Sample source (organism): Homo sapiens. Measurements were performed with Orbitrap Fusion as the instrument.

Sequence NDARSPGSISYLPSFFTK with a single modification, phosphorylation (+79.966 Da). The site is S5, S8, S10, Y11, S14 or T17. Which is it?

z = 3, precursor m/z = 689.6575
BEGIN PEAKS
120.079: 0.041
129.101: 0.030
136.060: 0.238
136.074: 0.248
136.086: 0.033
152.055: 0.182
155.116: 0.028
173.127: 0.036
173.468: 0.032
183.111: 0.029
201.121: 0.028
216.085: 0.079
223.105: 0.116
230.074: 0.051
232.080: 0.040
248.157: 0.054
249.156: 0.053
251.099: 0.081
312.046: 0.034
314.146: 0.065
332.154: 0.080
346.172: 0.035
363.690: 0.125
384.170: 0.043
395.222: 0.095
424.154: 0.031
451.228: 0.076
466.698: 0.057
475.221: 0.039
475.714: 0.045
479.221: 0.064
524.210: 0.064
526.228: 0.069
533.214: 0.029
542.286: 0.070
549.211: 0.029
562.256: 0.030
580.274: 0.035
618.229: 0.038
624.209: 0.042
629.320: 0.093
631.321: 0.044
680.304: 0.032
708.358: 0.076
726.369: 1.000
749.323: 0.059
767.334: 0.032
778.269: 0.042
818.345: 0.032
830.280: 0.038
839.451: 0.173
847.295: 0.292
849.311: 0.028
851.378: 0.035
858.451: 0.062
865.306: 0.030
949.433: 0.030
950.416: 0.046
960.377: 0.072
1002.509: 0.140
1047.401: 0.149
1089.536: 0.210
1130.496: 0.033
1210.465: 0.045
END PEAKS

The position is S5, as in NDARS(ph)PGSISYLPSFFTK. The fragment evidence, b5 at 624.209 and b7 at 778.269, agrees with S5 but not with S8. Fits S5, not S10: b5 at 624.209, b7 at 778.269 and y9 at 1089.536. Judged by b7 at 778.269, y8 at 1002.509 and y9 at 1089.536, the fit is to S5 and not to Y11.

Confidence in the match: 99%
Fragment matches:
- 120.079: immonium F
- 129.101: y1-H2O
- 136.074: immonium Y
- 173.127: internal-SI-CO
- 183.111: internal-SI-H2O
- 201.121: internal-SI
- 223.105: internal-SY-CO
- 230.074: b2
- 248.157: y2
- 251.099: internal-SY
- 314.146: internal-PSF-H2O
- 332.154: internal-PSF
- 363.690: y6²⁺
- 384.170: b8-H3PO4²⁺
- 395.222: y3
- 424.154: b8-H2O²⁺
- 479.221: internal-PSFF
- 524.210: b10-H2O²⁺
- 526.228: b5-H3PO4
- 533.214: b10²⁺
- 542.286: y4
- 580.274: internal-PSFFT
- 624.209: b5
- 629.320: y5
- 680.304: b7-H3PO4
- 708.358: y6-H2O
- 726.369: y6
- 767.334: b8-H3PO4
- 778.269: b7
- 839.451: y7
- 847.295: b8-H2O
- 865.306: b8
- 960.377: b9-H2O
- 1002.509: y8
- 1047.401: b10-H2O
- 1089.536: y9
- 1130.496: b11-H3PO4
- 1210.465: b11-H2O